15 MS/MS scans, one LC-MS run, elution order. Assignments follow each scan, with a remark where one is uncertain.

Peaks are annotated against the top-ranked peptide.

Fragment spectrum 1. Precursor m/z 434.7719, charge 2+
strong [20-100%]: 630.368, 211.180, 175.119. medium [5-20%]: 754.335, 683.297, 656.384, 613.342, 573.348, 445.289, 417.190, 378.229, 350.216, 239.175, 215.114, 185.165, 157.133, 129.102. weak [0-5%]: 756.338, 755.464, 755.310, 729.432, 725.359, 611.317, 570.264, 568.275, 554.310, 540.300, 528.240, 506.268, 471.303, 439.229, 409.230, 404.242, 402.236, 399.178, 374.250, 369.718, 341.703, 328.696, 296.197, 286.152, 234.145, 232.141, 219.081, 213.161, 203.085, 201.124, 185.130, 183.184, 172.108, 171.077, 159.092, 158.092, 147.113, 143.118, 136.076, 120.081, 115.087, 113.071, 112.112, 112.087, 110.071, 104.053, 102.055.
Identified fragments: no assignments
Possible sequences: unassigned

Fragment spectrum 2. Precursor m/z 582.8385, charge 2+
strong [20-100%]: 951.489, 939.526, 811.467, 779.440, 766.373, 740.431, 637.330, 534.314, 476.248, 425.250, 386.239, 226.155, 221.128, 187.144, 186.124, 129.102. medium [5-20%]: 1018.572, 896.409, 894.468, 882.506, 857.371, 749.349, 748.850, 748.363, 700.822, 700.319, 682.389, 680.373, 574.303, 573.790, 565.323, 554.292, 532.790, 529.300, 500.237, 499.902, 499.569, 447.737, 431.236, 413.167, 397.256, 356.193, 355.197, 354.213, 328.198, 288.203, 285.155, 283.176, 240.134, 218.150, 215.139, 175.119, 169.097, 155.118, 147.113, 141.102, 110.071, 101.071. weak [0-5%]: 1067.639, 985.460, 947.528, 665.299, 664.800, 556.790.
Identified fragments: 147.113 is y1, 218.150 is y2, 386.239 is y4, 740.431 is y8, 811.467 is y9, 882.506 is y10, 939.526 is y11, 534.314 is y12 2+, 226.155 is b2, 283.176 is b3, 354.213 is b4, 425.250 is b5, 680.373 is b8, 779.440 is b9, 947.528 is b11, 1018.572 is b12, 129.102 is y1-H2O, 397.256 is a5, 240.134 is internal AAP, 328.198 is internal KGAA, 355.197 is internal PSAV
Possible sequences:
- PKGAAPSAVPAAK - 99%
Modified residues: none
Organism: Akkermansia muciniphila
Cleavage: one end was not made by the enzyme

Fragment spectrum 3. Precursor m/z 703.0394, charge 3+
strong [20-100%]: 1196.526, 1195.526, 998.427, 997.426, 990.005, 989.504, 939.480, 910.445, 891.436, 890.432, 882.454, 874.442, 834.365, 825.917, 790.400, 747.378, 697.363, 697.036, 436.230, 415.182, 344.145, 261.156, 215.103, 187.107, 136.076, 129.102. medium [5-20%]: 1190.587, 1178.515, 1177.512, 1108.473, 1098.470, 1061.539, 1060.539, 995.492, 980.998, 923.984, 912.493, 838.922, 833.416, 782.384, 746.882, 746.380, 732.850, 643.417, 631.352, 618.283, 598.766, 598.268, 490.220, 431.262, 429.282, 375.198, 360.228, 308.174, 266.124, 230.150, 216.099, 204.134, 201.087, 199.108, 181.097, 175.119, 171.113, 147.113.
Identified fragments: 147.113 is y1, 204.134 is y2, 261.156 is y3, 360.228 is y4, 431.262 is y5, 643.417 is y7, 746.882 is y14 2+, 790.400 is y15 2+, 825.917 is y16 2+, 882.454 is y17 2+, 939.480 is y18 2+, 990.005 is y19 2+, 230.150 is b2, 308.174 is b6 2+, 732.850 is b13 2+, 782.384 is b14 2+, 838.922 is b15 2+, 874.442 is b16 2+, 923.984 is b17 2+, 980.998 is b19 2+, 129.102 is y1-H2O, 187.107 is y2-NH3, 697.036 is precursor-H2O 3+, 697.363 is precursor-NH3 3+, 171.113 is internal AV, 215.103 is internal DV, 216.099 is internal TN, 136.076 is imm Y
Possible sequences:
- KTNIASYSC(+71.04)RPGDVIAVGGK - 65%

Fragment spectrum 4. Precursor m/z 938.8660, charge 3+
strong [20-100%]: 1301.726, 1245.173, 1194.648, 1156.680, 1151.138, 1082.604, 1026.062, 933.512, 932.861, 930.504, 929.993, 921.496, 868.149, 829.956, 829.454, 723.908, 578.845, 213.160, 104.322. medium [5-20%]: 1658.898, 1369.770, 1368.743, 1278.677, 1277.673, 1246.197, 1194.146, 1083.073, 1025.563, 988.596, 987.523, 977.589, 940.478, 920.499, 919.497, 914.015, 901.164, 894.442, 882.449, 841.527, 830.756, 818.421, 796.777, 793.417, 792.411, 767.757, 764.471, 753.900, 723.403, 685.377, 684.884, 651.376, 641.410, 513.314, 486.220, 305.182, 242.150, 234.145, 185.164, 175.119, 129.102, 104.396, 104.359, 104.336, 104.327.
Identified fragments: 175.119 is y1, 513.314 is y5, 641.410 is y6, 841.527 is y8, 988.596 is y9, 1156.680 is y11, 578.845 is y11 2+, 1368.743 is y13, 684.884 is y13 2+, 919.497 is y17 2+, 1026.062 is y19 2+, 1082.604 is y20 2+, 1151.138 is y21 2+, 1194.648 is y22 2+, 1245.173 is y23 2+, 1301.726 is y24 2+, 868.149 is y24 3+, 901.164 is y25 3+, 213.160 is b2, 651.376 is b6, 764.471 is b7, 977.589 is b9, 723.908 is b13 2+, 1658.898 is b15, 829.956 is b15 2+, 987.523 is b18 2+, 185.164 is a2, 932.861 is precursor-H2O 3+, 242.150 is internal VAA
Possible sequences:
- LVLTSHLGRPKN(+0.98)EPDPAFSLKPVAAR - 95%
Modified residues: deamidation on N12
Organism: Akkermansia muciniphila

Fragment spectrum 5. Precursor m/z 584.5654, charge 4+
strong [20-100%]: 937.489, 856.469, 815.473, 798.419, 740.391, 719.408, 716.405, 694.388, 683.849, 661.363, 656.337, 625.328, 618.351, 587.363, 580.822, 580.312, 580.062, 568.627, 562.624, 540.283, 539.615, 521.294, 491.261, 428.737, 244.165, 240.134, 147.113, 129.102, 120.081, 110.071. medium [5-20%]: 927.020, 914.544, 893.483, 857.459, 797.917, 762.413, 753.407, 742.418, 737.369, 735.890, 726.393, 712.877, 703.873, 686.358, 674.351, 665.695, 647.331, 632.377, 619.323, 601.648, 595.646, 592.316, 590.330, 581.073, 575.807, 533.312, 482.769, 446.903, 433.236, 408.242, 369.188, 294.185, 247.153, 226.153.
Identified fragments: 147.113 is y1, 244.165 is y2, 533.312 is y5, 632.377 is y6, 719.408 is y7, 856.469 is y8, 428.737 is y8 2+, 686.358 is y12 2+, 735.890 is y13 2+, 857.459 is y15 2+, 521.294 is b4, 737.369 is b6, 369.188 is b6 2+, 433.236 is b7 2+, 482.769 is b8 2+, 540.283 is b9 2+, 683.849 is b11 2+, 740.391 is b12 2+, 539.615 is b13 3+, 568.627 is b14 3+, 601.648 is b15 3+, 937.489 is b16 2+, 625.328 is b16 3+, 674.351 is b17 3+, 129.102 is y1-H2O, 226.153 is y2-H2O, 120.081 is b2-NH3 2+, 580.062 is precursor-H2O 4+, 580.312 is precursor-NH3 4+, 110.071 is imm H
Possible sequences:
- VRQHTDKVDC(+71.04)LLHSVAFAPK - 70%

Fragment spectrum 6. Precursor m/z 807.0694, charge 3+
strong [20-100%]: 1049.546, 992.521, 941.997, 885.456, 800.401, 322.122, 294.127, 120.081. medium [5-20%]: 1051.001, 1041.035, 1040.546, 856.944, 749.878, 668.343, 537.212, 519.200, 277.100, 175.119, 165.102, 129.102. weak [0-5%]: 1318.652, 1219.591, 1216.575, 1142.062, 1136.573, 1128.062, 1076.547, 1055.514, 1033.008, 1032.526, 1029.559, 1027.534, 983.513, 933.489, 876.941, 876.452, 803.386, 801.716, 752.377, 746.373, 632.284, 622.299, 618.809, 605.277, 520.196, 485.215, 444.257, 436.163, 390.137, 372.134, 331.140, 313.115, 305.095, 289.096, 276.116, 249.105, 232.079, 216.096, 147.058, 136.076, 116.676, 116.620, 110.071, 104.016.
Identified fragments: 175.119 is y1, 444.257 is y4, 618.809 is y11 2+, 668.343 is y12 2+, 749.878 is y13 2+, 800.401 is y14 2+, 856.944 is y15 2+, 885.456 is y16 2+, 941.997 is y17 2+, 992.521 is y18 2+, 1049.546 is y19 2+, 1136.573 is y20 2+, 322.122 is b2, 436.163 is b3, 537.212 is b4, 165.102 is y3-H2O 2+, 1219.591 is y11-NH3, 1318.652 is y12-NH3, 876.452 is y16-H2O 2+, 876.941 is y16-NH3 2+, 933.489 is y17-NH3 2+, 983.513 is y18-H2O 2+, 1040.546 is y19-H2O 2+, 1041.035 is y19-NH3 2+, 519.200 is b4-H2O, 632.284 is b5-H2O, 294.127 is a2, 216.096 is internal NT, 289.096 is internal C(+71.04)N, 120.081 is imm F, 136.076 is imm Y
Possible sequences:
- FC(+71.04)NTLGLTYVSCSPYRVPTAR - 90%
Modified residues: propionamide on C2
Organism: Akkermansia muciniphila

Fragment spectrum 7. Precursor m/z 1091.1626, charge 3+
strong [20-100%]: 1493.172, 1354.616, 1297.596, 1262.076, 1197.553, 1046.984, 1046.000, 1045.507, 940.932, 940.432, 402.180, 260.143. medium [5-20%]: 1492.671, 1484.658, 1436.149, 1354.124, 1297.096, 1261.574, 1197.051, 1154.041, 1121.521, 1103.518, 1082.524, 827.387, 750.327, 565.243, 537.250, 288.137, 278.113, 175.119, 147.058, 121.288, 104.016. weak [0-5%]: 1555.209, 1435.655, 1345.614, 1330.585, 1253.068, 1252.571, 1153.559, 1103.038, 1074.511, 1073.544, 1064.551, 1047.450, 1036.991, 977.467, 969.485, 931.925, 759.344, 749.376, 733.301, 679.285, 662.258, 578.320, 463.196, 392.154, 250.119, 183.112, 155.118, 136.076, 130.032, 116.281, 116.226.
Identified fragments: 175.119 is y1, 749.376 is y5, 977.467 is y7, 1121.521 is y9, 827.387 is y14 2+, 940.432 is y16 2+, 1045.507 is y18 2+, 1197.051 is y21 2+, 1261.574 is y22 2+, 1297.096 is y23 2+, 1354.124 is y24 2+, 1435.655 is y25 2+, 1492.671 is y26 2+, 288.137 is b2, 402.180 is b3, 565.243 is b4, 679.285 is b5, 750.327 is b6, 1103.518 is y9-H2O, 931.925 is y16-NH3 2+, 1036.991 is y18-NH3 2+, 1252.571 is y22-H2O 2+, 1345.614 is y24-NH3 2+, 662.258 is b5-NH3, 733.301 is b6-NH3, 147.058 is a1, 260.143 is a2, 537.250 is a4, 250.119 is internal NY-CO, 278.113 is internal NY, 392.154 is internal NYN, 463.196 is internal NYNA, 136.076 is imm Y, 940.932 is y16 2+ M+1, 1046.000 is y18 2+ M+1, 1197.553 is y21 2+ M+1, 1253.068 is y22-H2O 2+ M+1, 1297.596 is y23 2+ M+1
Possible sequences:
- C(+71.04)INYNAESTDPIPEGGRFDGSPMPYWQR - 70%

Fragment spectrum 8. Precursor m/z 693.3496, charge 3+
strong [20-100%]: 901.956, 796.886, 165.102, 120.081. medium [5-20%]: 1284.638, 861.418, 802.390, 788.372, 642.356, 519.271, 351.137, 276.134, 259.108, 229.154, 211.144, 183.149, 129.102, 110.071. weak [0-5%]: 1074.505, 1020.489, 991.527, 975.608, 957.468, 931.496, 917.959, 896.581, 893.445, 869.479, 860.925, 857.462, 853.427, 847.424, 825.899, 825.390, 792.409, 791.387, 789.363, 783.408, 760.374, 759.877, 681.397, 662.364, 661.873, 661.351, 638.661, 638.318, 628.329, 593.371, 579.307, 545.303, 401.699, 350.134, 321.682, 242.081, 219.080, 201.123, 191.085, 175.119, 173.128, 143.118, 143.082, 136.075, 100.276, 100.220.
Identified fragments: 175.119 is y1, 519.271 is y4, 802.390 is y7, 401.699 is y7 2+, 1020.489 is y9, 796.886 is y14 2+, 853.427 is y15 2+, 901.956 is y16 2+, 276.134 is b2, 788.372 is y14-NH3 2+, 893.445 is y16-NH3 2+, 957.468 is y17-NH3 2+, 259.108 is b2-NH3, 183.149 is internal PL-CO, 211.144 is internal PL, 120.081 is imm F
Possible sequences:
- FQPLPGFRDFAPADC(+71.04)AVR - 40%

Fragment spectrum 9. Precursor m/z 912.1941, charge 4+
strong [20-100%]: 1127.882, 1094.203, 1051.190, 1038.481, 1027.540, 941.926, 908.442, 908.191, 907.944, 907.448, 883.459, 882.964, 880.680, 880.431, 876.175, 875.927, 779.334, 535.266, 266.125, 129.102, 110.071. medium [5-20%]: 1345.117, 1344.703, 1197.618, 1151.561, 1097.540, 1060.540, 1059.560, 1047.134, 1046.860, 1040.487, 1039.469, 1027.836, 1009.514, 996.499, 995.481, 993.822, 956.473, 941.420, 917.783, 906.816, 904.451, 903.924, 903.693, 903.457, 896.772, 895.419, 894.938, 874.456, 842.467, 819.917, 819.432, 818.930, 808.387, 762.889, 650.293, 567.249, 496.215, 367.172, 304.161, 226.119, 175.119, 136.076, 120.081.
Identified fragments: 175.119 is y1, 535.266 is y5, 650.293 is y6, 779.334 is y7, 1038.481 is y9, 1151.561 is y10, 941.420 is y17 2+, 266.125 is b3, 367.172 is b4, 496.215 is b5, 567.249 is b6, 818.930 is b16 2+, 882.964 is b17 2+, 956.473 is b27 3+, 874.456 is b17-NH3 2+, 907.944 is precursor-NH3 4+, 226.119 is internal PAG, 110.071 is imm H, 819.432 is b16 2+ M+1, 883.459 is b17 2+ M+1, 908.191 is precursor-NH3 4+ M+1, 908.442 is precursor-NH3 4+ M+2, 941.926 is y17 2+ M+1
Possible sequences:
- AGHTEATIDLVRMAGLQPAGVC(+71.04)CEIMKEDGTMAR - 35%

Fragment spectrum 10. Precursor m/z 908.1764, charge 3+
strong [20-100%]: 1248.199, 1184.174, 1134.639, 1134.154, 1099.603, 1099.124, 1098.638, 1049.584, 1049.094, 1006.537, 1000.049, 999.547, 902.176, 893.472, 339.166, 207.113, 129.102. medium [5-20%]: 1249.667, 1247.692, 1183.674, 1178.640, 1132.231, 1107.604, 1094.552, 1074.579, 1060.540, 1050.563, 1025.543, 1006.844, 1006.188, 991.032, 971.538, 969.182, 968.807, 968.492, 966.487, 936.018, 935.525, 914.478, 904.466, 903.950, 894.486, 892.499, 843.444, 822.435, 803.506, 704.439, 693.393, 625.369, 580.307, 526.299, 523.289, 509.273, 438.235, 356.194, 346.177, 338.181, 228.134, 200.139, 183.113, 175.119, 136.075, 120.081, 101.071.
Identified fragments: 175.119 is y1, 892.499 is y15 2+, 936.018 is y16 2+, 971.538 is y17 2+, 1000.049 is y18 2+, 1049.584 is y19 2+, 1099.124 is y20 2+, 1134.639 is y21 2+, 1184.174 is y22 2+, 1248.199 is y23 2+, 228.134 is b2, 356.194 is b3, 526.299 is b5, 625.369 is b6, 991.032 is y18-H2O 2+, 338.181 is b3-H2O, 339.166 is b3-NH3, 438.235 is b4-NH3, 509.273 is b5-NH3, 101.071 is a1, 200.139 is a2, 902.176 is precursor-H2O 3+, 136.075 is imm Y
Possible sequences:
- QVQVAVVGASGYTGQ(+0.98)ELLRILLNHR - 45%
- QVQVAVVGASGYTGQELLRILLN(+0.98)HR - 45%
Organism: Akkermansia muciniphila

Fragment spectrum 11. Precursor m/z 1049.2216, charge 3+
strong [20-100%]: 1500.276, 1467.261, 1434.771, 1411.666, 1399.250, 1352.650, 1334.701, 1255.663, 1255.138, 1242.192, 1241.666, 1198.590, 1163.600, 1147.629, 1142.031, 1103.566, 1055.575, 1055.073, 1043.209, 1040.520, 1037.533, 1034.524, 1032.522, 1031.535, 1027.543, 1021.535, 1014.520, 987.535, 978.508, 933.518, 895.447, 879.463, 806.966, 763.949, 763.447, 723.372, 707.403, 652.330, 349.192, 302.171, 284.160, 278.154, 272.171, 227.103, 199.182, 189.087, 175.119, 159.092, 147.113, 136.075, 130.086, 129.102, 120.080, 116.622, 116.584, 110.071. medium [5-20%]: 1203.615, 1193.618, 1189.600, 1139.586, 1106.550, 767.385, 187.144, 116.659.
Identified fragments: 147.113 is y1, 278.154 is y2, 349.192 is y3, 933.518 is y26 3+, 763.447 is b14 2+, 806.966 is b15 2+, 1055.575 is b20 2+, 1147.629 is b22 2+, 1241.666 is b24 2+, 1334.701 is b25 2+, 1399.250 is b26 2+, 1434.771 is b27 2+, 1500.276 is b28 2+, 129.102 is y1-H2O, 130.086 is y1-NH3, 1021.535 is y20-H2O 2+, 1043.209 is precursor-H2O 3+, 159.092 is imm W, 763.949 is b14 2+ M+1
Possible sequences:
- MTDRRIVITGIGVISPLGN(+0.98)DLASTWEAMK - 75%

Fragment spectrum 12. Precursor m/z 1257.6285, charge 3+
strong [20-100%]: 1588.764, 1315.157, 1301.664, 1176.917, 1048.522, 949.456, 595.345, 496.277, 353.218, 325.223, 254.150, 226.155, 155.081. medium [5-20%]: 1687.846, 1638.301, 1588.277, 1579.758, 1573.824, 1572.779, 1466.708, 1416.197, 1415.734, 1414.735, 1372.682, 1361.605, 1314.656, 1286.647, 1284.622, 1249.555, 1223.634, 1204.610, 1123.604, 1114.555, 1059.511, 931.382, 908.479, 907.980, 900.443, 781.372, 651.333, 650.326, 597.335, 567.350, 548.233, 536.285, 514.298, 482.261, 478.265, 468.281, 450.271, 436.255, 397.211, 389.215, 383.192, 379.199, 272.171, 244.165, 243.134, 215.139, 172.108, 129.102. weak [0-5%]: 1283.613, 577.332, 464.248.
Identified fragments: 389.215 is y5, 536.285 is y6, 650.326 is y7, 781.372 is y8, 949.456 is y10, 1048.522 is y11, 1204.610 is y13, 1301.664 is y14, 651.333 is y14 2+, 1414.735 is y15, 1687.846 is y18, 908.479 is y19 2+, 1286.647 is y25 2+, 1315.157 is y26 2+, 1372.682 is y27 2+, 1416.197 is y28 2+, 1466.708 is y29 2+, 1588.764 is y31 2+, 1638.301 is y32 2+, 1176.917 is y35 3+, 243.134 is b2, 397.211 is b4, 496.277 is b5, 595.345 is b6, 129.102 is y1-H2O, 1284.622 is y14-NH3, 1114.555 is y22-H2O 2+, 1579.758 is y31-H2O 2+, 379.199 is b4-H2O, 478.265 is b5-H2O, 577.332 is b6-H2O, 215.139 is a2, 468.281 is a5, 567.350 is a6, 155.081 is internal PG, 254.150 is internal PGV, 353.218 is internal PGVV, 450.271 is internal PGVVP, 548.233 is internal PFTSD, 1415.734 is y15 M+1
Possible sequences:
- ELPGVVPFTSDGPNDWMIKN(+0.98)GTLPGVVPAMNFGGGAK - 90%
Modified residues: deamidation on N20
Organism: Akkermansia muciniphila

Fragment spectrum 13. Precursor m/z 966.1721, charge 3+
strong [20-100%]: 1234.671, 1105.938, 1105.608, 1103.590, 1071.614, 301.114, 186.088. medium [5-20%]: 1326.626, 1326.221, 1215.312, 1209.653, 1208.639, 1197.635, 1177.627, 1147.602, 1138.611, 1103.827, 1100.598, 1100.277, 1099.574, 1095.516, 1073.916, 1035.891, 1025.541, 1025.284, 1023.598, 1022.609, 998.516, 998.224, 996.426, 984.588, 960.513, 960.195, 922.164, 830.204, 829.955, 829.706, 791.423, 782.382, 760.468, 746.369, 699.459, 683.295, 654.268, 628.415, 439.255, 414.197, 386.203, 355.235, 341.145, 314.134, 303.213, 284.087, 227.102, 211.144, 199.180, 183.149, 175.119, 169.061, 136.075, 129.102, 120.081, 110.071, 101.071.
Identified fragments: 175.119 is y1, 628.415 is y6, 699.459 is y7, 984.588 is y10, 1071.614 is y11, 1234.671 is y12, 355.235 is b3, 782.382 is b14 2+, 199.180 is a2, 960.513 is precursor-NH3 3+, 101.071 is imm Q, 110.071 is imm H, 136.075 is imm Y
Possible sequences:
- IIQIQ(+0.98)ADQHTDIDAVYSGDIAAIVGLR - 35%
- IIQIQADQ(+0.98)HTDIDAVYSGDIAAIVGLR - 35%
- IIQIQADQHTDIDAVYSGDIAAIVGLR with an M+1 precursor - 10%

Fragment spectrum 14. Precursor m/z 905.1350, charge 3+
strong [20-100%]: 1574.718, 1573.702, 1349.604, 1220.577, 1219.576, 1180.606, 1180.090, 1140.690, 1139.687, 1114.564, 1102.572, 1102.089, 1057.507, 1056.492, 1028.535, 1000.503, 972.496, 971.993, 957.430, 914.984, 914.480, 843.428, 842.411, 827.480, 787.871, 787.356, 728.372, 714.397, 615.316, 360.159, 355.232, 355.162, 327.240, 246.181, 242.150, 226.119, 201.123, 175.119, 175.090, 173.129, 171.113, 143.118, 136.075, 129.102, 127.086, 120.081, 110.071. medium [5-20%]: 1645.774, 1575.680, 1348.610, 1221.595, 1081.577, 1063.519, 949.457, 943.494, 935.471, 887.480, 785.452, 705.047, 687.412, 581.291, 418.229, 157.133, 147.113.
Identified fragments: 147.113 is y1, 246.181 is y2, 418.229 is y4, 581.291 is y5, 728.372 is y6, 842.411 is y7, 957.430 is y8, 1056.492 is y9, 1219.576 is y10, 1348.610 is y11, 1574.718 is y13, 1000.503 is y17 2+, 1114.564 is y19 2+, 1180.090 is y20 2+, 171.113 is b2, 242.150 is b3, 355.232 is b4, 615.316 is b6, 714.397 is b7, 827.480 is b8, 1139.687 is b11, 129.102 is y1-H2O, 143.118 is a2, 327.240 is a4, 360.159 is internal MEV, 120.081 is imm F, 136.075 is imm Y, 1140.690 is b11 M+1, 1220.577 is y10 M+1, 1349.604 is y11 M+1
Possible sequences:
- VAALMEVLKLAPQ(+0.98)EYVDNFYGDVK - 95%
Modified residues: deamidation on Q13
Organism: Akkermansia muciniphila

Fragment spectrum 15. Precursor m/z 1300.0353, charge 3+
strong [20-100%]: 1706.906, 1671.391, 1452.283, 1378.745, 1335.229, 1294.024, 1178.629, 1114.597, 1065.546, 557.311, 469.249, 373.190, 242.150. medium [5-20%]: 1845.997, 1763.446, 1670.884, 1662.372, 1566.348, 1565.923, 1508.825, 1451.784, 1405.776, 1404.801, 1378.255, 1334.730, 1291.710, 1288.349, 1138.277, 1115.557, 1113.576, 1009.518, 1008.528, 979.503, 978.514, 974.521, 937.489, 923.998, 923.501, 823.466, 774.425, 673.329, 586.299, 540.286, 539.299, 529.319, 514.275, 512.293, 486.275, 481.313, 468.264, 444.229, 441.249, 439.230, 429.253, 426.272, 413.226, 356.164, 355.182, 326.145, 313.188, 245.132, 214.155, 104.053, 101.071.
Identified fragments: 413.226 is y3, 514.275 is y4, 774.425 is y6, 937.489 is y7, 469.249 is y7 2+, 1008.528 is y8, 1065.546 is y9, 1178.629 is y10, 1291.710 is y11, 1404.801 is y12, 1845.997 is y16, 923.501 is y16 2+, 1114.597 is y20 2+, 1334.730 is y25 2+, 1378.255 is y26 2+, 1451.784 is y27 2+, 1671.391 is y31 2+, 1706.906 is y32 2+, 1763.446 is y33 2+, 242.150 is b2, 373.190 is b3, 486.275 is b4, 557.311 is b5, 1662.372 is y31-H2O 2+, 355.182 is b3-H2O, 356.164 is b3-NH3, 468.264 is b4-H2O, 539.299 is b5-H2O, 540.286 is b5-NH3, 978.514 is b9-H2O, 979.503 is b9-NH3, 101.071 is a1, 214.155 is a2, 529.319 is a5, 1294.024 is precursor-H2O 3+, 245.132 is internal LM, 429.253 is internal LMLA, 441.249 is internal PASGK, 104.053 is imm M, 923.998 is y16 2+ M+1, 1335.229 is y25 2+ M+1, 1452.283 is y27 2+ M+1
Possible sequences:
- QLMLAPN(+0.98)NIFSPASGKPIATPTQDIILGAYFLTHTR - 50%
- QLMLAPNN(+0.98)IFSPASGKPIATPTQDIILGAYFLTHTR - 25%
The peaks do not settle the modification site.

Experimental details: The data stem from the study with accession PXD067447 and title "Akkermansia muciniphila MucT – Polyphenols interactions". Sample organism: Akkermansia muciniphila ATCC BAA-835. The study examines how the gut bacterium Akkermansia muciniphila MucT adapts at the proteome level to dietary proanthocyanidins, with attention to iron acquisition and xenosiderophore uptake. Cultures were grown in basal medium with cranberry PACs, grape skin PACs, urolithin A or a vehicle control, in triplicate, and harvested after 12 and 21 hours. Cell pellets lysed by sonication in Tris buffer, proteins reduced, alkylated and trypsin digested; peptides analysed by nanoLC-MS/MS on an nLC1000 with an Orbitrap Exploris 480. Sample details: strain: MucT (ATCC BAA-835); material: cells; medium: basal medium; treatment: vehicle control; time: 21 h. The proteins had been digested by trypsin. How were the spectra acquired? On Orbitrap Exploris 480, using HCD.